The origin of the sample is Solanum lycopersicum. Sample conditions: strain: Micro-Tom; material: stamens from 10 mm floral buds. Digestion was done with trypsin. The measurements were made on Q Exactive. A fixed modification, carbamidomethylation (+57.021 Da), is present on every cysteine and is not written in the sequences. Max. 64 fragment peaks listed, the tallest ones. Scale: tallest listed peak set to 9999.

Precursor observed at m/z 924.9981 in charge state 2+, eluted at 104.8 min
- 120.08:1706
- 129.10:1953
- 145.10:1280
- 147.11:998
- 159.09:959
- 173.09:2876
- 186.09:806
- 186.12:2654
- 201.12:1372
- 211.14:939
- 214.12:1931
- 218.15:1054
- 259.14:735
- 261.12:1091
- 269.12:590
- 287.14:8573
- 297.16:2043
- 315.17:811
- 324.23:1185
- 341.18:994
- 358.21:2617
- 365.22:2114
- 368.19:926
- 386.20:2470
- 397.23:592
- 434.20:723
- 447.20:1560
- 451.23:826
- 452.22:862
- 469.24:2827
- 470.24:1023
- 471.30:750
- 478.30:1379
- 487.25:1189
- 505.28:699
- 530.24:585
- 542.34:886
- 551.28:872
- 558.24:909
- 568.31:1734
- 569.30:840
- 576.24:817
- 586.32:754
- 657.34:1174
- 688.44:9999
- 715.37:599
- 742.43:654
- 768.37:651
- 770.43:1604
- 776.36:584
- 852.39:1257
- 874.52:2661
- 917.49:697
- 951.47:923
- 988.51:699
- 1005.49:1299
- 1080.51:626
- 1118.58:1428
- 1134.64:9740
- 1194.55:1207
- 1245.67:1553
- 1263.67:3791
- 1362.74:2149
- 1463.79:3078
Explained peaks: y1 +K = 147.11, y2 +A = 218.15, y3 +F = 365.22, y4 +L = 478.30, y6 +PL = 688.44, y7 +W = 874.52, y9 +PY = 1134.64, y10 +E = 1263.67, y11 +V = 1362.74, y12 +T = 1463.79, b2 +TA = 173.09, b3 +N = 287.14, b4 +V = 386.20, b5 +T = 487.25, b6 +V = 586.32, b7 +E = 715.37, y1-18 = 129.10, y2-17 = 201.12, y10-18 = 1245.67, b3-18 = 269.12, b4-18 = 368.19, b5-18 = 469.24, b6-18 = 568.31, a2 = 145.10, a3 = 259.14, a4 = 358.21, int(AN) = 186.09, int(NV-28) = 186.12, int(PL) = 211.14, int(NV) = 214.12, int(PY) = 261.12, int(NVT-18) = 297.16, int(NVT) = 315.17, int(PLL) = 324.23, int(WPL) = 397.23, int(PYW) = 447.20, int(PLLF) = 471.30, int(PLLFA) = 542.34, int(EPYW) = 576.24, int(PYWPL) = 657.34, int(PYWPLL) = 770.43, imm F = 120.08, imm W = 159.09
Suggested sequence: TANVTVEPYWPLLFAK - 99%
PTMs: none | Error: -0.3 ppm | Share of listed intensity explained: 83% | Bond coverage: 12 of 15 | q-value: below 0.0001 | From protein: 60S acidic ribosomal protein P1 (LOC101257793, A0A3Q7EBE5) | Protein positions: 33-48 | Stretches of unproven order: T1-A2, P8-Y9, P11-L12